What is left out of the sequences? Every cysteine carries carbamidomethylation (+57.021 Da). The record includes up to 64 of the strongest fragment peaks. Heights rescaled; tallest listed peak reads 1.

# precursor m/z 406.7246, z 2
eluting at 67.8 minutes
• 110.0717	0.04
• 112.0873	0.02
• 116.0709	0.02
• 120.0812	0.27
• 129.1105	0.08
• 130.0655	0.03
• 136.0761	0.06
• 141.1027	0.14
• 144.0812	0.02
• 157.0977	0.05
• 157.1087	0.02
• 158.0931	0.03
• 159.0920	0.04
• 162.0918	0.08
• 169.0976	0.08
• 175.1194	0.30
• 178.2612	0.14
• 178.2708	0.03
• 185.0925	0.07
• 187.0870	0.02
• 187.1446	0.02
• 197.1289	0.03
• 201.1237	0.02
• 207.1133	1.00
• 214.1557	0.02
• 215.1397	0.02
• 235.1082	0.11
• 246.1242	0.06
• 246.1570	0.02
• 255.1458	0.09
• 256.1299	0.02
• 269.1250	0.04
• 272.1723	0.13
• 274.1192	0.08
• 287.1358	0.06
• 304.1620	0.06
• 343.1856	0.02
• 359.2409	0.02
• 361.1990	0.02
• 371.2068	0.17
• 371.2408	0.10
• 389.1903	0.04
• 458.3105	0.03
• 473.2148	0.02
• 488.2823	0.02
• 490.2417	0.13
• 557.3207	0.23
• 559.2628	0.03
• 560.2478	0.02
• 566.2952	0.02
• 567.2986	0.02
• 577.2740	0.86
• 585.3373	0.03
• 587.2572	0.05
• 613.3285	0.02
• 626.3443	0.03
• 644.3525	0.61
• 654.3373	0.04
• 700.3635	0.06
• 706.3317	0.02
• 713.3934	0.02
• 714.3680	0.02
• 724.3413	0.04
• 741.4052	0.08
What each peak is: 175.1194 y1 +R | 272.1723 y2 +P | 371.2408 y3 +V | 557.3207 y4 +W | 644.3525 y5 +S | 741.4052 y6 +P | 371.2068 y6++ | 169.0976 b2 +AP | 256.1299 b3 +S | 157.1087 y1-H2O | 158.0931 y1-NH3 | 255.1458 y2-NH3 | 626.3443 y5-H2O | 141.1027 a2 | 112.0873 immonium R-NH3 | 159.0920 immonium W
Proposed sequence: APSWVPR [0.99]
Elemental formula: C38H57N11O9 | Precursor error: +0.7 ppm | Bond coverage: 6 of 6 | From protein: Probable cytochrome p450 protein (RHE_CH00051, Q2KE52)

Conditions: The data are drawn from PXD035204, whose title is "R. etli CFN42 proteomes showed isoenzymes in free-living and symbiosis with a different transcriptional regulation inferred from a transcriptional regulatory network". Material from Rhizobium etli CFN 42 was analysed. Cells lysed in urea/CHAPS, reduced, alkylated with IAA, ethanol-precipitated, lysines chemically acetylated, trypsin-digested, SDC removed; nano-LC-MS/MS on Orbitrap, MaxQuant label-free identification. Protein digestion was performed with trypsin. Run on LTQ, fragmented with HCD.